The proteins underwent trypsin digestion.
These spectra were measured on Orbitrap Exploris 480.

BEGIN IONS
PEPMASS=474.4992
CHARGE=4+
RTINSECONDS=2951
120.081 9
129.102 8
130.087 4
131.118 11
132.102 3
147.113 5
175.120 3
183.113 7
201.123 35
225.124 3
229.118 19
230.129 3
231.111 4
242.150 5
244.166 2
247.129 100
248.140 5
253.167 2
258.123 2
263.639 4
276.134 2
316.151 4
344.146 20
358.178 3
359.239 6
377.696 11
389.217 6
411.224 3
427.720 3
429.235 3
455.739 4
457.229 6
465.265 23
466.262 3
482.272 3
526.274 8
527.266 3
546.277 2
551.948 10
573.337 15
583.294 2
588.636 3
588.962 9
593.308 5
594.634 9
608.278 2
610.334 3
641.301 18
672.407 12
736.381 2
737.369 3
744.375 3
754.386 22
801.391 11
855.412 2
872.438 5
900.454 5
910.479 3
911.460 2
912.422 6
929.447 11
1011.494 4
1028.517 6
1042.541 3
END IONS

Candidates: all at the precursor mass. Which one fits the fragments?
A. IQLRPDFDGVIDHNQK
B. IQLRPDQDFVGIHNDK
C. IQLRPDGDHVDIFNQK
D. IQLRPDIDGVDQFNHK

Select A (IQLRPDFDGVIDHNQK). The b and y ion matches total 13 for A, 4 for B, 5 for C and 4 for D.

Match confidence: confident, 99%
Peak annotations: 147.113 -> y1 | 389.217 -> y3 | 526.274 -> y4 | 263.639 -> y4^2 | 641.301 -> y5 | 754.386 -> y6 | 377.696 -> y6^2 | 910.479 -> y8 | 455.739 -> y8^2 | 551.948 -> y14^3 | 594.634 -> y15^3 | 242.150 -> b2 | 1042.541 -> b9 | 129.102 -> y1-18 | 130.087 -> y1-17 | 736.381 -> y6-18 | 737.369 -> y6-17 | 225.124 -> b2-17 | 482.272 -> int(LRPD) | 120.081 -> imm(F)